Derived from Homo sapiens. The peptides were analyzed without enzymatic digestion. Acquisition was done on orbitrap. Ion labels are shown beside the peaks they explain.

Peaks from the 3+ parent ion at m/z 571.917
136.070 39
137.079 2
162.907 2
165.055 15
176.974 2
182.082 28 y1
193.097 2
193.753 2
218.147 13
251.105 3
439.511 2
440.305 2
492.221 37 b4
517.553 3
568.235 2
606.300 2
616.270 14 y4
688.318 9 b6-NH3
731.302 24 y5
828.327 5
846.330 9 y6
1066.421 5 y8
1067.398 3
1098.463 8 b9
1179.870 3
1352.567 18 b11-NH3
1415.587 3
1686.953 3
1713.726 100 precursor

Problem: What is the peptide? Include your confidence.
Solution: RGYDRGYDDRDYY (99%)

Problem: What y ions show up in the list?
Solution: y1, y4, y5, y6 and y8.

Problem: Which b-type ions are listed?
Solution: b4 and b9.

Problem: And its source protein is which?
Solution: Transformer-2 protein homolog beta (TRA2B, P62995), residues 224 to 236.

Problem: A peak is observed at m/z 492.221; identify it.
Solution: m/z 492.221 is due to b4, that is, the first 4 residues (RGYD), charge 1+.